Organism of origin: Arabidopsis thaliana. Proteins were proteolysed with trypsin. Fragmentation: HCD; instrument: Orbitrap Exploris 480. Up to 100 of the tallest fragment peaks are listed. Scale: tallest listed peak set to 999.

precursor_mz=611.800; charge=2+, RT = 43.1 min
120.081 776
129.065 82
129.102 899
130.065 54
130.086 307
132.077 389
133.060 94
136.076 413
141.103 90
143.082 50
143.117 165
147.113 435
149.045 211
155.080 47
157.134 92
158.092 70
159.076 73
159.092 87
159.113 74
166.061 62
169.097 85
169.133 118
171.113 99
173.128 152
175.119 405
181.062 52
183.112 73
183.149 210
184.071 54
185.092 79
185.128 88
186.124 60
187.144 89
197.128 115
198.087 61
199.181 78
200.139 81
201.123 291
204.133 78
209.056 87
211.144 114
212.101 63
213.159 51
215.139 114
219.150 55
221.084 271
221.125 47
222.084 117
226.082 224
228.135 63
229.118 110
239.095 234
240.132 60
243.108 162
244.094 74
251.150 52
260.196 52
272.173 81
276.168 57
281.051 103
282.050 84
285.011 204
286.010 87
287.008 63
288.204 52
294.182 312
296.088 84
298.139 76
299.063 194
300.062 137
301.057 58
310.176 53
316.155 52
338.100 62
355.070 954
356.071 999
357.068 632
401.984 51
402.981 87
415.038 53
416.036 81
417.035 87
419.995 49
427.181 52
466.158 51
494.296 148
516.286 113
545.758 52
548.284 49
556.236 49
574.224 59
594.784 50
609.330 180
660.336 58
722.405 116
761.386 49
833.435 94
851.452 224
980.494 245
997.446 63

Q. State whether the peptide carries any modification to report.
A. No modifications to list.

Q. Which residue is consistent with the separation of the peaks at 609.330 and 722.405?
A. The match is leucine or isoleucine (L/I): gap 113.075, residue mass 113.084.

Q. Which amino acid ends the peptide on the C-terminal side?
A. Lysine, i.e. K.

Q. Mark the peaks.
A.
* 147.11 = y1 +K
* 294.18 = y2 +F
* 494.30 = y4 +SI
* 609.33 = y5 +D
* 722.41 = y6 +L
* 851.45 = y7 +E
* 980.49 = y8 +E
* 243.11 = b2 +NQ
* 129.10 = y1-H2O
* 130.09 = y1-NH3
* 833.44 = y7-H2O
* 226.08 = b2-NH3
* 120.08 = imm(F)

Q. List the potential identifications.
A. NQEELDSIFK
Reliability: 0.99